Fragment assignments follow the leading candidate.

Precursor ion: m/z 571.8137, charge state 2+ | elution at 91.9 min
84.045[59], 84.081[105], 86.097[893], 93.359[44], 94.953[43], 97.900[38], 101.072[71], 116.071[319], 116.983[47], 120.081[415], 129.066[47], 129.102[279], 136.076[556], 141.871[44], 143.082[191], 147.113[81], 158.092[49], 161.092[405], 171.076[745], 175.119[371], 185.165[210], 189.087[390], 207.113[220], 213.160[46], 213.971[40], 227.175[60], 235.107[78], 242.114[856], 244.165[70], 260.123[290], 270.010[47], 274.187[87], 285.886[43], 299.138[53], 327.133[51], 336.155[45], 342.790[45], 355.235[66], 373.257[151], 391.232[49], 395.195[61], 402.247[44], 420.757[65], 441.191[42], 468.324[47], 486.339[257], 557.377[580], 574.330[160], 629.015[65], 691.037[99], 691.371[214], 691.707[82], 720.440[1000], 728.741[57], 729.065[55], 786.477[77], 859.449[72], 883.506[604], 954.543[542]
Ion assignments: 175.119 -> y1 +R | 274.187 -> y2 +V | 373.257 -> y3 +V | 486.339 -> y4 +L | 557.377 -> y5 +A | 720.440 -> y6 +Y | 883.506 -> y7 +Y | 954.543 -> y8 +A | 189.087 -> b2 +ST | 260.123 -> b3 +A | 158.092 -> y1-NH3 | 171.076 -> b2-H2O | 242.114 -> b3-H2O | 161.092 -> a2 | 185.165 -> internal LV-CO | 207.113 -> internal AY-CO | 213.160 -> internal LV | 235.107 -> internal AY | 299.138 -> internal YY-CO | 327.133 -> internal YY | 336.155 -> internal TAY | 86.097 -> immonium L/I | 136.076 -> immonium Y
First choice: STAYYALVVR, 99%
Formula: C53H83N13O15
Calculated mass: 1141.6132 Da
Bond coverage: 8 of 9
Protein match: Fatty acid synthase (FASN, P49327)
Protein's organism: Homo sapiens
Observed mass: 1141.613 Da
Residues whose order the peaks leave open: S1-T2

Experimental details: The sample was taken from Homo sapiens. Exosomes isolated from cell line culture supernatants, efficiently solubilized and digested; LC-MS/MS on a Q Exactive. How were the ions fragmented? By HCD.